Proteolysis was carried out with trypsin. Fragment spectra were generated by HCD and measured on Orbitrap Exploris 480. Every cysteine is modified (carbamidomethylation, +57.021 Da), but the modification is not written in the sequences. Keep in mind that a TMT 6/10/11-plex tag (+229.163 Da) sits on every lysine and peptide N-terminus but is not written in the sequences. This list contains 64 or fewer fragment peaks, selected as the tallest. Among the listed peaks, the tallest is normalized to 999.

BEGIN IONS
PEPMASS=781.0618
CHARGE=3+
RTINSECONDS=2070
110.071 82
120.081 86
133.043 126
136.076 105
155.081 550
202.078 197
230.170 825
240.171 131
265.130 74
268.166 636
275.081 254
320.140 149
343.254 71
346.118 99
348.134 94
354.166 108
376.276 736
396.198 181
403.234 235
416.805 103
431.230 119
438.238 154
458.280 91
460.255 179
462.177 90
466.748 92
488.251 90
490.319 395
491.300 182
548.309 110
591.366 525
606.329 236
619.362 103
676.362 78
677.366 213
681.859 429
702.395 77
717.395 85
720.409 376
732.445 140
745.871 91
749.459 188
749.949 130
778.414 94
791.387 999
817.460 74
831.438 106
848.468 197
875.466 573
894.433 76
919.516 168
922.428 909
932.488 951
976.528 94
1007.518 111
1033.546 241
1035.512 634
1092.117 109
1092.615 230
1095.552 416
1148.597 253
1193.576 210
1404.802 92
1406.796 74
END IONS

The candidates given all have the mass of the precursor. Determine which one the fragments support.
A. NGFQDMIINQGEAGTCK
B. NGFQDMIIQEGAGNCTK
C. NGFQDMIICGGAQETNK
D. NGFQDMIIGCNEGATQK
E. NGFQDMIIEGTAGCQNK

C
Matched b and y ion counts: 8 for A, 8 for B, 15 for C, 9 for D and 11 for E.

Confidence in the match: 0.99
Annotated peaks: 120.081 is imm(F), 133.043 is imm(C(cam)), 230.170 is intact tag, 275.081 is internal CGG, 346.118 is internal CGGA, 376.276 is y(1), 460.255 is y(6)^2, 490.319 is y(2), 548.309 is b(3), 591.366 is y(3), 676.362 is b(4), 702.395 is y(4)-18, 720.409 is y(4), 791.387 is b(5), 831.438 is y(5)-17, 848.468 is y(5), 894.433 is a(6), 922.428 is b(6), 976.528 is y(7), 1007.518 is a(7), 1033.546 is y(8), 1035.512 is b(7), 1148.597 is b(8), 1193.576 is y(9)